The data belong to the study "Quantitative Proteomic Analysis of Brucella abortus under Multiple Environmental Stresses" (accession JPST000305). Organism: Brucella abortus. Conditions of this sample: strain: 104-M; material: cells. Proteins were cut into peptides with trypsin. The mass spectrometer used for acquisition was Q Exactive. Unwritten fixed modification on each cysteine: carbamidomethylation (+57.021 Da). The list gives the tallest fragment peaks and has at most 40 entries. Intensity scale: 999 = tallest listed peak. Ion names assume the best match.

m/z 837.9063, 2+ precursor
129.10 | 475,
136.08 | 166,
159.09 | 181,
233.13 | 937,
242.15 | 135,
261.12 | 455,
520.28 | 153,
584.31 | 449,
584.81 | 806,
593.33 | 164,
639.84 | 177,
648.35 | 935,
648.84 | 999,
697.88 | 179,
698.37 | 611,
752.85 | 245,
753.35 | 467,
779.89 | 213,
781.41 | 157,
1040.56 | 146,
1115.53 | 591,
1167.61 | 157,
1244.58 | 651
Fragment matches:
mz,ion
781.41,y7
1115.53,y10
1244.58,y11
752.85,y13++
129.10,y1-H2O
136.08,imm Y
Top hit: GIPYEGNYSAYLEAK
Assignment confidence: 90%
Lower-ranked matches: -
Chemical formula: C77H111N17O25
Precursor mass error: +2.6 ppm
Intensity explained: 24%
Bond coverage: 4 of 14
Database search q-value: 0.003
From protein: Energy-dependent translational throttle protein EttA (ettA, Q57C54)
Location: 231-245
Taxon: Brucella abortus